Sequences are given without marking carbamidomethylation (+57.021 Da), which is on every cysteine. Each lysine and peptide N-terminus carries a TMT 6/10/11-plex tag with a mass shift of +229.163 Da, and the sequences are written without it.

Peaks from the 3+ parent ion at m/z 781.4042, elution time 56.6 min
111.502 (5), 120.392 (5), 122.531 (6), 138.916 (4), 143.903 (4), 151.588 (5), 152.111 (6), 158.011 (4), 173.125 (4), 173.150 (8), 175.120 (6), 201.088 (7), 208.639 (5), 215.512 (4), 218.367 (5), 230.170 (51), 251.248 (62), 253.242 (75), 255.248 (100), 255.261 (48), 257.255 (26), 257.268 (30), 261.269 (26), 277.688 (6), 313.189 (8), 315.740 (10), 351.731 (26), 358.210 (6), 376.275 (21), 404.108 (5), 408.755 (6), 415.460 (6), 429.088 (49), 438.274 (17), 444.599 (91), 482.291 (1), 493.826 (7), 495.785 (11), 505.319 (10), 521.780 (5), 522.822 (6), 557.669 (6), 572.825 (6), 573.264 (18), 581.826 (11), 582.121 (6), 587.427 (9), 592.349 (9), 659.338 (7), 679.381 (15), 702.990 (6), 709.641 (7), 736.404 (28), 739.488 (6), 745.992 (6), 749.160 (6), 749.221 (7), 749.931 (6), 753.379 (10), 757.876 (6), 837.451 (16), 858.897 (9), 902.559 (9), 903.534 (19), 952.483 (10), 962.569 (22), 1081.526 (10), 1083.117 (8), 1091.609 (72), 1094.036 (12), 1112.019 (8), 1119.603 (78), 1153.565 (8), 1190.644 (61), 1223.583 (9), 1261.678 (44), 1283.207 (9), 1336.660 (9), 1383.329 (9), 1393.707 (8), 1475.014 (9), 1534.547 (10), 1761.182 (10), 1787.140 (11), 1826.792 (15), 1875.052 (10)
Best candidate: KDNSSEAAEDTGSSEK
Certainty: 99%
Calculated mass: 2341.1854 Da; Precursor error: +2.3 ppm; Protein's organism: Cyprinodon variegatus; Neutral mass: 2341.191 Da
Peak identities: 230.170 whole tag, 351.731 b2++, 376.275 y1, 408.755 b3++, 495.785 b5++, 505.319 y2, 587.427 b1, 592.349 y3, 679.381 y4, 736.404 y5, 753.379 b10++, 837.451 y6, 903.534 b4, 952.483 y7, 1081.526 y8, 1091.609 a6, 1119.603 b6, 1190.644 b7, 1223.583 y10, 1261.678 b8

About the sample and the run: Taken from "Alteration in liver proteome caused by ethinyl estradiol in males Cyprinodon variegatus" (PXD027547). Sample: Cyprinodon variegatus. Recorded for this sample: run type: fraction series; material: liver; sex: male; TMT mix: 5 ethinyl estradiol 100 ng/L pools and 5 solvent control (DMSO) pools; time: 7 days exposure. Protease for the digest: trypsin. The mass spectrometer used for acquisition was LTQ Orbitrap Elite.